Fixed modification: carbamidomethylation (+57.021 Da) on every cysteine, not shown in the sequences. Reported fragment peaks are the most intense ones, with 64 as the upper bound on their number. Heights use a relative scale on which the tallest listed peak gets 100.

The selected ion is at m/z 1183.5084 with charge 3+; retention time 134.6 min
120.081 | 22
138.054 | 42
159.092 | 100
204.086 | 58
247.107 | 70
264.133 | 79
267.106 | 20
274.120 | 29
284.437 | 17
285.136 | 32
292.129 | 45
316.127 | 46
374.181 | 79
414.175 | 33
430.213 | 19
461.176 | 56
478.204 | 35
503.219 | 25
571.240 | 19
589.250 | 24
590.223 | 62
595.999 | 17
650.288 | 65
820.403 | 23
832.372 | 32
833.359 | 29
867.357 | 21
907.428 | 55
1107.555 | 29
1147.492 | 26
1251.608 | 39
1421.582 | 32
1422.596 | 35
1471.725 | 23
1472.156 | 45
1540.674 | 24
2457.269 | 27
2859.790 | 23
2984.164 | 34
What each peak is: 120.081 imm. F | 159.092 imm. W | 264.133 a2 | 267.106 int EH | 274.120 b2-H2O | 285.136 int HF | 292.129 b2 | 316.127 int WE | 374.181 y3 | 414.175 int FEH | 461.176 b3-NH3 | 478.204 b3 | 503.219 y4 | 589.250 b4-H2O | 590.223 b4-NH3 | 650.288 y5 | 820.403 y7 | 867.357 b13-NH3^2+ | 907.428 y8 | 1107.555 y10 | 1251.608 y12 | 1421.582 b10-NH3 | 1422.596 b10-NH3 M+1 | 1540.674 y14
ID: QYWEYQFQHQPSQEECEGSSLSAVFEHFA (confidence 90%)
Mods: only the fixed ones
Calculated monoisotopic mass: 3547.5051 Da
Bond coverage: 10 of 28
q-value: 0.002
Species: Homo sapiens
Neutral mass: 3547.503 Da

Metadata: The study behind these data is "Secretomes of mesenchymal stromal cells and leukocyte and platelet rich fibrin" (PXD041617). The sample material stems from Homo sapiens. Conditions of this sample: material: L-PRF conditioned medium; extract: conditioned medium, 3 kDa ultrafiltration. The digesting enzyme was trypsin. Which instrument and fragmentation? LTQ Orbitrap Elite and HCD.